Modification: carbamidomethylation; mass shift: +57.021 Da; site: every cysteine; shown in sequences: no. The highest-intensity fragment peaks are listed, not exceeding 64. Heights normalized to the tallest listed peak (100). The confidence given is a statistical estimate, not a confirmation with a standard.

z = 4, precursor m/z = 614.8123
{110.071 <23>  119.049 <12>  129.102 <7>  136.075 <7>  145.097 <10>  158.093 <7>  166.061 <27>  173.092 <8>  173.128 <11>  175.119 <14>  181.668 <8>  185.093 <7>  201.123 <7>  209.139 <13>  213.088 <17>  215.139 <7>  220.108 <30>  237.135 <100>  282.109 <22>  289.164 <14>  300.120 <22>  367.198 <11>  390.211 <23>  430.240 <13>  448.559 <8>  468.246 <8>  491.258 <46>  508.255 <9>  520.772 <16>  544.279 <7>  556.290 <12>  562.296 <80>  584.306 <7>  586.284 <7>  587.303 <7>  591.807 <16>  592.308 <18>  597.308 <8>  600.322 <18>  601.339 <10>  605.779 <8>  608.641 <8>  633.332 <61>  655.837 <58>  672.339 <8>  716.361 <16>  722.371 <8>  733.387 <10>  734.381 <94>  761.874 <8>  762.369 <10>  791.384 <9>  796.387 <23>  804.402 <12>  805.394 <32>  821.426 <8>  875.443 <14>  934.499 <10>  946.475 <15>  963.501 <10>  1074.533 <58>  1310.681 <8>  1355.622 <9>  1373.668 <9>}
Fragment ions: 175.119 y1; 289.164 y3; 390.211 y4; 491.258 y5; 734.381 y8; 934.499 y10; 237.135 b2; 562.296 b5; 633.332 b6; 520.772 b10(2+); 556.290 b11(2+); 591.807 b12(2+); 1310.681 b13; 655.837 b13(2+); 761.874 b15(2+); 508.255 b15(3+); 805.394 b16(2+); 608.641 b18(3+); 158.093 y1-17; 716.361 y8-18; 804.402 y17-17(2+); 544.279 b5-18; 796.387 b16-18(2+); 209.139 a2; 145.097 int TA-28; 173.092 int TA; 173.128 int SI-28; 185.093 int PD-28; 201.123 int SI; 213.088 int PD; 215.139 int IT; 282.109 int PDS-18; 300.120 int PDS; 468.246 int PDLAA; 110.071 imm(H); 592.308 b12(2+) M+1; 762.369 b15(2+) M+1
Suggested sequence: VHPDLAAQHAAAQPDSITAATTGGR (0.99)
Mass error: -0.1 ppm
Cleavages seen: 15 of 24
Protein's organism: Mycobacterium tuberculosis
Residues whose order the peaks leave open: V1-H2, P3-L5, A7-A10, P14-D15

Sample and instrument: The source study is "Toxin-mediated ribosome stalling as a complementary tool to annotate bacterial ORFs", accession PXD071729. Taxonomy: Mycobacterium tuberculosis H37Rv. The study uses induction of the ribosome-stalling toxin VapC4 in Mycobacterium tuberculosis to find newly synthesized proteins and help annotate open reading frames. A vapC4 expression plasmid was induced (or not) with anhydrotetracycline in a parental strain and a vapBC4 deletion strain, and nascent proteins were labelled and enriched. Digestion of the proteins employed trypsin. Instrument | Orbitrap Eclipse.